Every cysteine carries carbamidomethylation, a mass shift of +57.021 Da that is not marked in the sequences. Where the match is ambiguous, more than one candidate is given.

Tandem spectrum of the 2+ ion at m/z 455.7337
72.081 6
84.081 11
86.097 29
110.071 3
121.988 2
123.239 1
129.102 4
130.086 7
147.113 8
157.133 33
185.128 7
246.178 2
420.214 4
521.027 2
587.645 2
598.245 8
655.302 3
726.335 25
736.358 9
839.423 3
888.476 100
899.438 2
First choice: ALAENSGVK and a sodium ion in place of a proton (+21.982 Da), position not fixed by the fragments, 0.90
Fragment annotation: 72.081 (imm(V)); 84.081 (imm(K-NH3)); 86.097 (imm(L/I)); 129.102 (y1-H2O); 130.086 (y1-NH3); 147.113 (y1); 157.133 (a2); 185.128 (b2); 246.178 (y2); 420.214 (y8 2+); 655.302 (y6); 726.335 (y7); 839.423 (y8)

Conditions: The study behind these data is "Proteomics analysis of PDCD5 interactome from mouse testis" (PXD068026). This one is from Mus musculus. Sample details: material: testis; genotype: wild type; extract: PDCD5 immunoprecipitate. Proteins were subjected to digestion with trypsin. The data come from Q Exactive Plus. Charge deconvolution was applied to those fragments whose charge was readable.